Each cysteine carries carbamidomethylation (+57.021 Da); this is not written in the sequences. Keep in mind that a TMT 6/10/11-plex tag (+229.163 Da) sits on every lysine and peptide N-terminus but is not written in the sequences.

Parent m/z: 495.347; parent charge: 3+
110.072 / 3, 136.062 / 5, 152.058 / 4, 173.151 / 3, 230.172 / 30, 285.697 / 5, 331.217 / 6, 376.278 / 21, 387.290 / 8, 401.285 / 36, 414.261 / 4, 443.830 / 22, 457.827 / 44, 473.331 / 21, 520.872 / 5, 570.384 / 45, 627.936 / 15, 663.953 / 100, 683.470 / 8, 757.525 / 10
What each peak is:
* 230.172 = tag ion
* 285.697 = y3^2
* 331.217 = b1
* 376.278 = y1
* 401.285 = b3^2
* 457.827 = b4^2
* 473.331 = y2
* 520.872 = y5^2
* 570.384 = y3
* 683.470 = y4
Top candidate: TLKLPPK (very strong, 99%)
Calculated monoisotopic mass: 1483.0106 Da; Matched intensity: 56%; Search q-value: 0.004; Taxon: Homo sapiens; Order not shown by the fragments: none

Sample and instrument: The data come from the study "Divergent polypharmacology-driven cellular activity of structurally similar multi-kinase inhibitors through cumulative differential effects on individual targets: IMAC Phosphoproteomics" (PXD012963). Sample source (organism): Homo sapiens. H1155 cells treated 3 h with 1 µM drug or DMSO; TMT 6-plex labelling, basic pH reversed-phase fractionation into 12 fractions, IMAC phosphopeptide enrichment; nano C18 LC, 120 min gradient, Q Exactive Plus data-dependent MS/MS. Sample details: strain: NCI-H1155; material: cells; health: lung cancer cell line; dose: 1 µM; time: 3 h; extract: IMAC phosphopeptide enrichment; tmt channels: DMSO vehicle, foretinib, cabozantinib (duplicates each). Digestion enzyme: trypsin.